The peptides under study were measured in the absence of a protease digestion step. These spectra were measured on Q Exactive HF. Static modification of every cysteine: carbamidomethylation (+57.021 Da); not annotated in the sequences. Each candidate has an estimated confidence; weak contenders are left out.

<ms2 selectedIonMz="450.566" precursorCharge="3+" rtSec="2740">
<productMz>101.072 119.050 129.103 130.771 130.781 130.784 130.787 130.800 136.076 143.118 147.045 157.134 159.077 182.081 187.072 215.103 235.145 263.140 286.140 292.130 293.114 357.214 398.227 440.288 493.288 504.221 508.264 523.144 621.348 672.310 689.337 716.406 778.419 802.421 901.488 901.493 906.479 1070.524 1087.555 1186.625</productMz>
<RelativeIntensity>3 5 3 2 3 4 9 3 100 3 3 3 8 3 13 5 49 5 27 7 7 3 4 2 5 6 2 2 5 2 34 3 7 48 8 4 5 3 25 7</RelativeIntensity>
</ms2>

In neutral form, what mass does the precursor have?
1348.676 Da. Working: subtract the proton mass 1.00728 from the m/z, then multiply by 3.

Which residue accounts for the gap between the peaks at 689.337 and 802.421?
The two peaks differ by 113.084; this matches leucine or isoleucine (L/I), residue mass 113.084.

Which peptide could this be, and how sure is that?
YVDAVLGKGHQY
Probability correct: 0.99
Not ruled out: none close

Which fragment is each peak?
101.072 (imm(Q)); 136.076 (imm(Y)); 159.077 (DA-CO internal); 182.081 (y1); 187.072 (DA internal); 215.103 (VD internal); 235.145 (a2); 263.140 (b2); 286.140 (VDA internal); 292.130 (y2-H2O); 293.114 (y2-NH3); 504.221 (y4); 672.310 (y6-NH3); 689.337 (y6); 802.421 (y7); 901.488 (y8); 1070.524 (y10-NH3); 1087.555 (y10); 1186.625 (y11)

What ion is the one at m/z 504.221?
m/z 504.221 is labelled y4, which refers to the last 4 residues (GHQY), charge 1+.

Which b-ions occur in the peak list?
b2.

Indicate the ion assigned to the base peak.
Ion: imm(Y). m/z: 136.076. Corresponds to the immonium ion of tyrosine.